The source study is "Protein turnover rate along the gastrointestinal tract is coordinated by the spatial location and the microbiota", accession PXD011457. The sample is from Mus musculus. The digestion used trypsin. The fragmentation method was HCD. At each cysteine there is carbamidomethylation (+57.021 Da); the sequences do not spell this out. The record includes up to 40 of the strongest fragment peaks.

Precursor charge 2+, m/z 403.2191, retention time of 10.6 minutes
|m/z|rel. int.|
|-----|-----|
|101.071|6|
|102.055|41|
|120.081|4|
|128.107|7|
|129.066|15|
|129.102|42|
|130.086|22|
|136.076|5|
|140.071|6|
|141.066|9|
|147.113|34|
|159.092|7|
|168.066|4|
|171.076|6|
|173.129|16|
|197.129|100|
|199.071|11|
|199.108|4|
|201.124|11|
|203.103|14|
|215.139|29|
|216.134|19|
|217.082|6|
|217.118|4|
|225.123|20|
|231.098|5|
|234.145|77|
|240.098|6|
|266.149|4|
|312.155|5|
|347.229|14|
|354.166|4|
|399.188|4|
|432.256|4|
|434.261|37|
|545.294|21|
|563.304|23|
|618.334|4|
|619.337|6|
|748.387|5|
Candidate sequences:
1) ELESLSK: near certain, 99%
Mass error: +0.9 ppm
Explained intensity: 65%
Bonds covered: 5 of 6
Observed mass: 804.424 Da
Peak identities: 147.113: y1, 234.145: y2, 347.229: y3, 434.261: y4, 563.304: y5, 129.102: y1-H2O, 130.086: y1-NH3, 216.134: y2-H2O, 217.118: y2-NH3, 545.294: y5-H2O, 225.123: b2-H2O, 354.166: b3-H2O, 102.055: a1, 215.139: a2, 173.129: SL-CO internal, 199.071: ES-H2O internal, 201.124: SL internal, 217.082: ES internal